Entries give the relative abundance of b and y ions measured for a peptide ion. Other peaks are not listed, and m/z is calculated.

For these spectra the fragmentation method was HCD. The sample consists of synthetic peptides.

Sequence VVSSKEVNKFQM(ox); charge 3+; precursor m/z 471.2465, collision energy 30
166.053; 29.0 <y1>
199.144; 23.0 <b2>
294.112; 10.0 <y2>
422.232; 2.0 <b8(2+)>
441.180; 6.0 <y3>
520.266; 21.0 <y8(2+)>
563.782; 11.0 <y9(2+)>
569.275; 8.0 <y4>
607.298; 100.0 <y10(2+)>
656.832; 41.0 <y11(2+)>
683.318; 20.0 <y5>
782.387; 18.0 <y6>
911.429; 19.0 <y7>

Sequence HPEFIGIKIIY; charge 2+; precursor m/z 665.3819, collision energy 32
182.081; 26.0 <y1>
235.119; 48.0 <b2>
295.165; 25.0 <y2>
364.162; 4.0 <b3>
461.761; 6.0 <b8(2+)>
511.230; 6.0 <b4>
518.303; 59.0 <b9(2+)>
536.344; 10.0 <y4>
574.845; 16.0 <b10(2+)>
596.852; 7.0 <y10(2+)>
624.314; 10.0 <b5>
681.336; 27.0 <b6>
706.450; 4.0 <y6>
794.420; 100.0 <b7>
922.515; 21.0 <b8>
1035.599; 6.0 <b9>
1192.698; 6.0 <y10>

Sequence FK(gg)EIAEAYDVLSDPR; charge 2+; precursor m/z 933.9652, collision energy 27
175.119; 2.0 <y1>
272.172; 100.0 <y2>
387.199; 2.0 <y3>
390.214; 17.0 <b2>
474.231; 5.0 <y4>
519.256; 21.0 <b3>
587.315; 10.0 <y5>
632.340; 16.0 <b4>
686.383; 9.0 <y6>
703.377; 12.0 <b5>
801.410; 10.0 <y7>
832.420; 10.0 <b6>
860.431; 4.0 <y14(2+)>
903.457; 10.0 <b7>
964.473; 15.0 <y8>
1035.510; 22.0 <y9>
1066.520; 6.0 <b8>
1164.553; 22.0 <y10>
1181.547; 4.0 <b9>
1235.590; 43.0 <y11>
1280.616; 7.0 <b10>
1348.674; 21.0 <y12>
1393.700; 6.0 <b11>
1477.717; 28.0 <y13>
1480.732; 2.0 <b12>
1595.759; 10.0 <b13>

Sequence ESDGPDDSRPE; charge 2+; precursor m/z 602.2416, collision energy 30
148.060; 2.0 <y1>
217.082; 13.0 <b2>
245.113; 56.0 <y2>
332.109; 4.0 <b3>
389.130; 3.0 <b4>
401.214; 16.0 <y3>
408.180; 100.0 <y7(2+)>
436.691; 40.0 <y8(2+)>
488.246; 67.0 <y4>
494.204; 10.0 <y9(2+)>
528.715; 4.0 <b10(2+)>
537.720; 4.0 <y10(2+)>
603.273; 58.0 <y5>
718.300; 51.0 <y6>
815.353; 86.0 <y7>
872.374; 67.0 <y8>
959.370; 15.0 <b9>
987.401; 42.0 <y9>
1056.423; 2.0 <b10>
1074.433; 7.0 <y10>

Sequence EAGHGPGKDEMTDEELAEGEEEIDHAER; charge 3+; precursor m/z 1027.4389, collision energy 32
175.119; 32.0 <y1>
201.087; 10.0 <b2>
304.162; 9.0 <y2>
314.146; 7.0 <y5(2+)>
375.199; 23.0 <y3>
395.167; 15.0 <b4>
452.189; 17.0 <b5>
499.731; 7.0 <y8(2+)>
512.258; 82.0 <y4>
592.763; 22.0 <y10(2+)>
627.284; 36.0 <y5>
657.284; 7.0 <y11(2+)>
663.275; 17.0 <b13(2+)>
692.802; 26.0 <y12(2+)>
727.796; 21.0 <b14(2+)>
740.369; 24.0 <y6>
749.344; 6.0 <y13(2+)>
792.318; 35.0 <b15(2+)>
848.860; 25.0 <b16(2+)>
849.385; 21.0 <b9>
869.411; 35.0 <y7>
884.378; 12.0 <b17(2+)>
977.410; 8.0 <b19(2+)>
978.428; 10.0 <b10>
998.454; 38.0 <y8>
1127.496; 19.0 <y9>
1184.518; 100.0 <y10>
1313.560; 65.0 <y11>
1315.064; 9.0 <y23(2+)>
1343.575; 11.0 <y24(2+)>
1384.598; 64.0 <y12>
1497.682; 28.0 <y13>

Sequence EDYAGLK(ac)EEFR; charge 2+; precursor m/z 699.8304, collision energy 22
175.119; 9.0 <y1>
245.077; 13.0 <b2>
322.187; 13.0 <y2>
408.140; 24.0 <b3>
432.235; 2.0 <y6(2+)>
451.230; 12.0 <y3>
460.745; 7.0 <y7(2+)>
479.177; 18.0 <b4>
496.264; 15.0 <y8(2+)>
536.199; 6.0 <b5>
577.796; 39.0 <y9(2+)>
580.273; 41.0 <y4>
635.309; 3.0 <y10(2+)>
649.283; 15.0 <b6>
750.378; 74.0 <y5>
819.388; 10.0 <b7>
863.462; 17.0 <y6>
920.484; 100.0 <y7>
948.431; 4.0 <b8>
991.521; 35.0 <y8>
1077.474; 4.0 <b9>
1154.584; 9.0 <y9>
1224.542; 3.0 <b10>

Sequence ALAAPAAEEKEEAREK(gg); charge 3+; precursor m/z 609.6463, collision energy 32
185.128; 27.0 <b2>
256.166; 25.0 <b3>
261.156; 3.0 <y1>
327.203; 4.0 <b4>
546.299; 2.0 <y3>
566.783; 2.0 <y8(2+)>
617.337; 7.0 <y4>
631.305; 3.0 <y9(2+)>
666.823; 11.0 <y10(2+)>
702.342; 8.0 <y11(2+)>
746.379; 8.0 <y5>
750.868; 100.0 <y12(2+)>
786.387; 26.0 <y13(2+)>
821.905; 58.0 <y14(2+)>
875.422; 12.0 <y6>
1003.517; 9.0 <y7>
1132.559; 10.0 <y8>
1261.602; 7.0 <y9>
1332.639; 5.0 <y10>
1403.676; 3.0 <y11>
1500.729; 1.0 <y12>

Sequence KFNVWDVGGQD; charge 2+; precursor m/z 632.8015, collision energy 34
134.045; 100.0 <y1>
262.103; 59.0 <y2>
276.171; 15.4 <b2>
319.125; 23.1 <y3>
376.146; 41.0 <y4>
390.214; 25.6 <b3>
395.698; 7.7 <b6(2+)>
473.743; 7.7 <b8(2+)>
475.215; 25.6 <y5>
489.282; 84.7 <b4>
502.253; 12.8 <b9(2+)>
566.283; 5.1 <b10(2+)>
590.242; 5.1 <y6>
675.361; 33.3 <b5>
776.321; 12.8 <y7>
790.388; 92.4 <b6>
889.457; 46.2 <b7>
946.478; 20.5 <b8>
1003.500; 18.0 <b9>

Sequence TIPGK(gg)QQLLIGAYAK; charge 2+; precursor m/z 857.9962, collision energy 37
147.113; 53.0 <y1>
215.139; 14.0 <b2>
218.150; 61.0 <y2>
381.213; 46.0 <y3>
452.250; 16.0 <y4>
509.272; 100.0 <y5>
622.356; 44.0 <y6>
702.404; 5.0 <y12(2+)>
735.440; 37.0 <y7>
750.930; 36.0 <y13(2+)>
848.524; 27.0 <y8>
976.583; 24.0 <y9>
1104.641; 23.0 <y10>
1403.801; 8.0 <y12>
1500.853; 10.0 <y13>

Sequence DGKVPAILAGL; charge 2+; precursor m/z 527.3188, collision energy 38
132.102; 43.0 <y1>
189.123; 60.0 <y2>
260.160; 15.0 <y3>
284.658; 1.0 <b6(2+)>
301.151; 11.0 <b3>
341.200; 3.0 <b7(2+)>
373.245; 3.0 <y4>
397.742; 4.0 <b8(2+)>
400.219; 33.0 <b4>
497.272; 1.0 <b5>
568.309; 35.0 <b6>
681.393; 100.0 <b7>
794.477; 12.0 <b8>
865.514; 1.0 <b9>
922.536; 1.0 <b10>

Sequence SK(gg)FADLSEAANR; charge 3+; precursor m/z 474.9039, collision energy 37
175.119; 40.0 <y1>
289.162; 14.0 <y2>
330.177; 15.0 <b2>
360.199; 50.0 <y3>
431.236; 100.0 <y4>
477.246; 18.0 <b3>
548.283; 7.0 <b4>
560.279; 60.0 <y5>
647.311; 55.0 <y6>
663.310; 20.0 <b5>
760.395; 4.0 <y7>
776.394; 6.0 <b6>